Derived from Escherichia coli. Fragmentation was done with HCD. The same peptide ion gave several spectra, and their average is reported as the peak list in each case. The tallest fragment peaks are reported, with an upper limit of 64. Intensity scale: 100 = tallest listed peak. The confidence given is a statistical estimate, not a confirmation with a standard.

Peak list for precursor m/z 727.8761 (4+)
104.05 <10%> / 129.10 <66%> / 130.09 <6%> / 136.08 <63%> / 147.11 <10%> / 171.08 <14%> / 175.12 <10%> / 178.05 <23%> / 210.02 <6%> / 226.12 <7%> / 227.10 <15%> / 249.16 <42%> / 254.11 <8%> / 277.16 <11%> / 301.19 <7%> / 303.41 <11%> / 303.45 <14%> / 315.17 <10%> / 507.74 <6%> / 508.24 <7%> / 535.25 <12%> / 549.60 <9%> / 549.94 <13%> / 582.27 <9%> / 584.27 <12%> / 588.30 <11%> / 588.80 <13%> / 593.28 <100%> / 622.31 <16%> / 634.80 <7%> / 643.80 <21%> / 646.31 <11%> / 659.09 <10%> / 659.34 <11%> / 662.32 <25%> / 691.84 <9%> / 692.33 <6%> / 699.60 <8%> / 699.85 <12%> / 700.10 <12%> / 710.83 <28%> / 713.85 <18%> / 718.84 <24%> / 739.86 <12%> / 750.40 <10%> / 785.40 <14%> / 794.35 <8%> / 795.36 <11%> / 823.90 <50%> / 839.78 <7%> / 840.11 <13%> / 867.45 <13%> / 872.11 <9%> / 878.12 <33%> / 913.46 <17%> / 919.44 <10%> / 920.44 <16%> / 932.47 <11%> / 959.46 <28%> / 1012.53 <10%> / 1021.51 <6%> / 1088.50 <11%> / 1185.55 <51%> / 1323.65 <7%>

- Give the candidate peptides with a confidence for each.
  LYN(deam)GKETITLKPASTDYVYKTESASK
Reliability: confident, 99%

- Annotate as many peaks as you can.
  y_1-18 at 129.10; y_1-17 at 130.09; imm Y at 136.08; y_1 at 147.11; a_2 at 249.16; b_2 at 277.16; internal GKE at 315.17; y_15(3+) at 549.60; y_15(3+) iso1 at 549.94; y_10(2+) at 588.30; y_10(2+) iso1 at 588.80; y_6 at 622.31; y_25(4+) at 699.60; y_25(4+) iso1 at 699.85; y_25(4+) iso2 at 700.10; y_13(2+) at 739.86; y_7 at 750.40; y_15(2+) at 823.90; b_16(2+) at 867.45; y_24(3+) at 878.12; y_8 at 913.46; y_25(3+) at 932.47; y_9 at 1012.53; b_9 at 1021.51